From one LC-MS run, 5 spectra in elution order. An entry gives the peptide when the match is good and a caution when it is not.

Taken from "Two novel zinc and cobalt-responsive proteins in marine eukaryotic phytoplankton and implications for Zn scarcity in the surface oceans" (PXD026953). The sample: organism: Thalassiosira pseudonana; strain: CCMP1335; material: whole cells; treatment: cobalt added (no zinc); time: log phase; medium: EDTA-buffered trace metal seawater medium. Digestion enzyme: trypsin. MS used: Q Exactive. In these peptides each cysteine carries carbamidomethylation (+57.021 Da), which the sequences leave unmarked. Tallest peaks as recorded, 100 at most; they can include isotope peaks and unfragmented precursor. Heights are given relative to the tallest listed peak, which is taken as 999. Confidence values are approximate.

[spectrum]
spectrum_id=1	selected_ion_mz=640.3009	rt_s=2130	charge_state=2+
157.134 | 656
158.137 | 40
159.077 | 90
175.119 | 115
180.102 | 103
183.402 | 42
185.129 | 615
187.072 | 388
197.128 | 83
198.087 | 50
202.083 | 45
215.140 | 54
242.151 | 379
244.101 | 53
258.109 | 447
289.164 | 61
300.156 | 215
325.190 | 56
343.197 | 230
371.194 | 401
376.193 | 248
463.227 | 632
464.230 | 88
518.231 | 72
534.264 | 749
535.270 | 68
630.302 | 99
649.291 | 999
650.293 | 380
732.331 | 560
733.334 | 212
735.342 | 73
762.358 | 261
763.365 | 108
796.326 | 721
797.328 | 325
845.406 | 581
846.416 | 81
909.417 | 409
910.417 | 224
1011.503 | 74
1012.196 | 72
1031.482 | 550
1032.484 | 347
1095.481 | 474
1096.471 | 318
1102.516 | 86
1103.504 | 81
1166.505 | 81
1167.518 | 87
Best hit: GTMIDDIASSNR
ID confidence: 80%
Lower-ranked matches: none of these [20%]
Observed mass: 1278.587 Da
Fragment assignments: 175.119: y(1) +R | 289.164: y(2) +N | 376.193: y(3) +S | 463.227: y(4) +S | 534.264: y(5) +A | 159.077: b(2) +GT | 518.231: b(5) +MID | 464.230: y(4) iso1 | 535.270: y(5) iso1

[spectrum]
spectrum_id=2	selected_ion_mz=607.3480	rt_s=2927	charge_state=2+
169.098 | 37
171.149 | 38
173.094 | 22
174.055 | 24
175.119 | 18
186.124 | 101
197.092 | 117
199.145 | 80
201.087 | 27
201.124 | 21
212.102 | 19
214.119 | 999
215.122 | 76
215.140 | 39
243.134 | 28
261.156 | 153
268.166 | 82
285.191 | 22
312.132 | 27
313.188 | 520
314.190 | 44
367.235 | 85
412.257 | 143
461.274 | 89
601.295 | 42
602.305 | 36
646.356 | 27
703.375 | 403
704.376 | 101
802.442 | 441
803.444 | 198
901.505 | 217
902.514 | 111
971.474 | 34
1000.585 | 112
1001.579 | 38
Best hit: unidentified
Observed mass: 1212.681 Da

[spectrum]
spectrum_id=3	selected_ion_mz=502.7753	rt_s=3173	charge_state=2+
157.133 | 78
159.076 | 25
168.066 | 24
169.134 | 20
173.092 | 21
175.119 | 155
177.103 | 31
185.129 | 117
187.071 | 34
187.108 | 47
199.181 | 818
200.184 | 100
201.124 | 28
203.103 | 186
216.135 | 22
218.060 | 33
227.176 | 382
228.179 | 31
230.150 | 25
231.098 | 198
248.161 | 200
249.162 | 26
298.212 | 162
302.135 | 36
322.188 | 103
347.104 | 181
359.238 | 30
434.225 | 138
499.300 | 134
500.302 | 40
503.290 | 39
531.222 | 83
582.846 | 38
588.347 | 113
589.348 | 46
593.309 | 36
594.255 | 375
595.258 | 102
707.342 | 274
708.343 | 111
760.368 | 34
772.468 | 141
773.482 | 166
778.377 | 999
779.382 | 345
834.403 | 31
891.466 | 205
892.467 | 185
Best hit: ILALCGETK
ID confidence: 95%
Bonds covered: 6 of 8; Observed mass: 1003.536 Da
Fragment assignments: 248.161: y(2) +TK | 434.225: y(4) +GE | 594.255: y(5) +C | 707.342: y(6) +L | 778.377: y(7) +A | 891.466: y(8) +L | 227.176: b(2) +IL | 298.212: b(3) +A | 230.150: y(2)-H2O | 760.368: y(7)-H2O | 199.181: a(2) | 157.133: int. LA-CO | 159.076: int. GE-CO | 185.129: int. LA | 187.071: int. GE | 203.103: int. ET-CO | 218.060: int. CG | 231.098: int. ET | 347.104: int. CGE | 200.184: a(2) iso1 | 228.179: b(2) iso1 | 249.162: y(2) iso1 | 595.258: y(5) iso1 | 708.343: y(6) iso1 | 779.382: y(7) iso1 | 892.467: y(8) iso1

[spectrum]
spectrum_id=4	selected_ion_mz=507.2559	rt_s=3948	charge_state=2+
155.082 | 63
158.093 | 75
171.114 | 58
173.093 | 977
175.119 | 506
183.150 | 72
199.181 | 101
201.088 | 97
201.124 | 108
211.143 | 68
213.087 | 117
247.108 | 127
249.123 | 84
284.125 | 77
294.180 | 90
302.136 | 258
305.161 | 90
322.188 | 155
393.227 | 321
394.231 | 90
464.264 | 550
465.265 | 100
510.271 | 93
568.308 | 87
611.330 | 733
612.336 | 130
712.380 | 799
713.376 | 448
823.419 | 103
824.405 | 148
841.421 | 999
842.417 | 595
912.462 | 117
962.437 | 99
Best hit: none found
Observed mass: 1012.497 Da

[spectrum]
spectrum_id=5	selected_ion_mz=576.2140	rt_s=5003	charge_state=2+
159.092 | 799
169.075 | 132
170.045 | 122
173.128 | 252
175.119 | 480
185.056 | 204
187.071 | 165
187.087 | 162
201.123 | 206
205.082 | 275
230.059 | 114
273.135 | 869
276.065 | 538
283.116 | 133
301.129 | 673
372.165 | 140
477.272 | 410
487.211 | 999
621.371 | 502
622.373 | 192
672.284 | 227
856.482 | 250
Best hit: NWWNADCDA
ID confidence: 65%
Lower-ranked matches: none of these [35%]
Observed mass: 1150.413 Da
Fragment assignments: 205.082: y(2) +DA | 301.129: b(2) +NW | 487.211: b(3) +W | 672.284: b(5) +NA | 187.071: y(2)-H2O | 283.116: b(2)-H2O | 273.135: a(2) | 276.065: int. DC | 372.165: int. WNA | 159.092: imm(W)